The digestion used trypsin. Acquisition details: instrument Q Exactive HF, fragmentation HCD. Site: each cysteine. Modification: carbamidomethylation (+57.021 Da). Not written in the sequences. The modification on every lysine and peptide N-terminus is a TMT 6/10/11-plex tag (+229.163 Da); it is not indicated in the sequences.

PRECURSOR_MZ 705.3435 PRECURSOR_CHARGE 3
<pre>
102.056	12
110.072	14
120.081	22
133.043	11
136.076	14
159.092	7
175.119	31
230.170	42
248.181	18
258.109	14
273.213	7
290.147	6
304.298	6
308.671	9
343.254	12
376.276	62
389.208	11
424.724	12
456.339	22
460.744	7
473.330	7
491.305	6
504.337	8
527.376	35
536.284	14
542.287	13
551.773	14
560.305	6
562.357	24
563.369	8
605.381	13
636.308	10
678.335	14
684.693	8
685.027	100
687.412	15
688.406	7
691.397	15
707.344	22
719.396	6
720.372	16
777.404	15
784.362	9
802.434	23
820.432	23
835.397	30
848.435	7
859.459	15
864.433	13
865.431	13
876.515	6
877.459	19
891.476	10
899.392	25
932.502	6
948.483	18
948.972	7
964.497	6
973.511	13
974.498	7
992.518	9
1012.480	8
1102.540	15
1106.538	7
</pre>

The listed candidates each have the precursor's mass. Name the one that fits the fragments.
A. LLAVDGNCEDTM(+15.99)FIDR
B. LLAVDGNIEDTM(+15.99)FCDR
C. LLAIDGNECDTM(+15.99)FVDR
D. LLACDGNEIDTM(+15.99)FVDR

D fits best.

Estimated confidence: 99%
Peak annotations: 102.056 = imm(E); 120.081 = imm(F); 133.043 = imm(C(cam)); 175.119 = y(1); 230.170 = whole tag; 290.147 = y(2); 343.254 = b(1); 456.339 = b(2); 527.376 = b(3); 536.284 = y(4); 687.412 = b(4); 720.372 = y(6)-CH4SO; 784.362 = y(6); 802.434 = b(5); 835.397 = y(7)-CH4SO; 859.459 = b(6); 899.392 = y(7); 948.483 = y(8)-CH4SO; 1012.480 = y(8); 1102.540 = b(8)